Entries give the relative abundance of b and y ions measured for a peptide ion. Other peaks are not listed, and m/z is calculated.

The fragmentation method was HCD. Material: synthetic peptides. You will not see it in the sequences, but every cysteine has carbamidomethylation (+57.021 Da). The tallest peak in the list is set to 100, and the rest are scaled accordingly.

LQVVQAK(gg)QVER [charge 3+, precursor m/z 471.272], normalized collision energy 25
175.12   10.0 "y1+"
242.15   76.0 "b2+"
266.15   2.0 "y4++"
304.16   17.0 "y2+"
341.22   18.0 "b3+"
387.22   10.0 "y5++"
403.23   24.0 "y3+"
422.74   12.0 "y6++"
440.29   7.0 "b4+"
486.76   33.0 "y7++"
505.29   1.0 "b8++"
531.29   51.0 "y4+"
536.30   55.0 "y8++"
568.35   4.0 "b5+"
585.83   100.0 "y9++"
639.38   5.0 "b6+"
649.86   20.0 "y10++"
773.43   21.0 "y5+"
844.46   35.0 "y6+"
972.52   27.0 "y7+"
1071.59   5.0 "y8+"

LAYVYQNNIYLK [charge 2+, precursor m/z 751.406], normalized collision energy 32
147.11   16.0 "y1+"
185.13   40.0 "b2+"
260.20   13.0 "y2+"
348.19   71.0 "b3+"
423.26   29.0 "y3+"
446.75   2.0 "y7++"
447.26   9.0 "b4+"
528.28   7.0 "y8++"
536.34   7.0 "y4+"
610.32   1.0 "b5+"
650.39   7.0 "y5+"
764.43   29.0 "y6+"
892.49   30.0 "y7+"
966.47   2.0 "b8+"
1055.55   100.0 "y8+"
1079.55   1.0 "b9+"
1154.62   32.0 "y9+"
1317.68   15.0 "y10+"
1388.72   5.0 "y11+"

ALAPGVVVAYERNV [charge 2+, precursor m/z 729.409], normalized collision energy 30
118.09   2.0 "y1+"
185.13   58.0 "b2+"
232.13   2.0 "y2+"
256.17   19.0 "b3+"
353.22   46.0 "b4+"
388.23   9.0 "y3+"
410.24   3.0 "b5+"
509.31   8.0 "b6+"
517.27   12.0 "y4+"
553.30   3.0 "y10++"
601.83   100.0 "y11++"
608.38   7.0 "b7+"
637.35   21.0 "y12++"
680.34   32.0 "y5+"
707.45   3.0 "b8+"
751.37   76.0 "y6+"
850.44   89.0 "y7+"
949.51   78.0 "y8+"
1048.58   10.0 "y9+"
1105.60   19.0 "y10+"
1202.65   61.0 "y11+"
1273.69   12.0 "y12+"

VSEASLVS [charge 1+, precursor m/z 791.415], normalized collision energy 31
187.11   37.3 "b2+"
205.12   29.9 "y2+"
316.15   49.2 "b3+"
387.19   61.2 "b4+"
474.22   41.8 "b5+"
587.30   100.0 "b6+"
686.37   26.9 "b7+"

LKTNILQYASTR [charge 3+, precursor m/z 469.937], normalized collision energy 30
175.12   10.0 "y1+"
242.19   6.0 "b2+"
363.20   33.0 "y3+"
434.24   56.0 "y4+"
457.28   11.0 "b4+"
570.36   45.0 "b5+"
597.30   100.0 "y5+"
683.45   16.0 "b6+"
725.36   52.0 "y6+"
811.50   12.0 "b7+"

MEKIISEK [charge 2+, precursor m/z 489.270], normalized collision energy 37
147.11   56.0 "y1+"
261.09   23.0 "b2+"
276.16   21.0 "y2+"
359.23   18.0 "y6++"
363.19   100.0 "y3+"
389.19   8.0 "b3+"
476.27   79.0 "y4+"
502.27   27.0 "b4+"
589.36   60.0 "y5+"
717.45   56.0 "y6+"
846.49   40.0 "y7+"

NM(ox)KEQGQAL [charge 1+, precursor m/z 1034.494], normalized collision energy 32
262.09   78.0 "b2+"
390.18   31.0 "b3+"
516.28   21.0 "y5+"
519.22   100.0 "b4+"
647.28   58.0 "b5+"
704.30   18.0 "b6+"
773.42   87.0 "y7+"
832.36   34.0 "b7+"
903.40   38.0 "b8+"
920.45   13.0 "y8+"

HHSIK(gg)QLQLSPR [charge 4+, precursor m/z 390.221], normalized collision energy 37
175.12   97.0 "y1+"
272.17   87.0 "y2+"
275.13   95.0 "b2+"
320.18   5.0 "b7+++"
359.20   94.0 "y3+"
362.16   39.0 "b3+"
421.25   10.0 "y7++"
472.29   100.0 "y4+"
475.24   28.0 "b4+"
600.35   9.0 "y5+"
717.38   8.0 "b5+"
845.44   10.0 "b6+"

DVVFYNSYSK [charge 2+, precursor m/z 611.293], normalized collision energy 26
147.11   3.0 "y1+"
215.10   82.0 "b2+"
234.14   4.0 "y2+"
314.17   31.0 "b3+"
397.21   3.0 "y3+"
454.71   4.0 "y7++"
461.24   4.0 "b4+"
484.24   5.0 "y4+"
504.25   13.0 "y8++"
598.28   13.0 "y5+"
761.35   58.0 "y6+"
908.41   100.0 "y7+"
1007.48   61.0 "y8+"

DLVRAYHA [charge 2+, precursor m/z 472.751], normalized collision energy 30
227.11   32.0 "y2+"
229.12   14.0 "b2+"
278.17   1.0 "b5++"
328.19   1.0 "b3+"
358.70   4.0 "y6++"
390.18   4.0 "y3+"
415.24   38.0 "y7++"
428.23   84.0 "b7++"
461.21   3.0 "y4+"
484.29   5.0 "b4+"
555.32   11.0 "b5+"
617.32   9.0 "y5+"
716.38   16.0 "y6+"
718.39   100.0 "b6+"
855.45   2.0 "b7+"

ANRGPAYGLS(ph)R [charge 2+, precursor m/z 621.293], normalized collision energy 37
175.12   43.0 "y1+"
186.09   36.0 "b2+"
342.19   90.0 "b3+"
399.21   27.0 "b4+"
496.26   30.0 "b5+"
567.30   64.0 "b6+"
730.36   84.0 "b7+"
787.38   100.0 "b8+"
900.47   25.0 "b9+"